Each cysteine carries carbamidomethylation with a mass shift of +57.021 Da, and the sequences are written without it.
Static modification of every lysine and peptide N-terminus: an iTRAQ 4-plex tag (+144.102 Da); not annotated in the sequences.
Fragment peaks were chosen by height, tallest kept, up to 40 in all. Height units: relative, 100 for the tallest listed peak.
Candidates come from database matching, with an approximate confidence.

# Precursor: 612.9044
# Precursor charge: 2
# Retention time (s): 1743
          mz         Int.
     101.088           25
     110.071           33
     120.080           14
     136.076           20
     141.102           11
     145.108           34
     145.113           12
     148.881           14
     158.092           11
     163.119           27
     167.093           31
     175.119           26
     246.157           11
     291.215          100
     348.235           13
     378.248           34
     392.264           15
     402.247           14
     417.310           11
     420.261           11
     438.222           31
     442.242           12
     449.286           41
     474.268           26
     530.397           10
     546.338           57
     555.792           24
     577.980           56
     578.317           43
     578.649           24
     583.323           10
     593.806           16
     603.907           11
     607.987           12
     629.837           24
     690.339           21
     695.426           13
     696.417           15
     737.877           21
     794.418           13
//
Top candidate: KIFVGTK
Confidence: 0.95
Modifications: only the fixed ones | Molecular formula: C50[13C]9H101N12[15N]3O12 | Calculated mass: 1223.7967 Da | Mass error: -2.0 ppm | Intensity explained: 23% | Bonds covered: 5 of 6 | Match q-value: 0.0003 | Protein: Small ribosomal subunit protein eS4, X isoform (RPS4X, P62701) | Protein positions: 128-134 | Neutral mass: 1223.794 Da | Order not fixed by the main ion series: F3-V4
Assigned peaks: 291.215 y1 | 449.286 y3 | 392.264 y2 | 120.080 imm. F | 695.426 y5 | 417.310 b1 | 603.907 prec-H2O++ | 530.397 b2

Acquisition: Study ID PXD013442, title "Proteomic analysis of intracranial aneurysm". The sample derives from Homo sapiens. Sample conditions: material: brain vessel tissue; groups in itraq mix: control and three intracranial aneurysm subgroups (pooled). Peptides were produced with trypsin as the protease. Fragmentation: HCD; instrument: LTQ Orbitrap.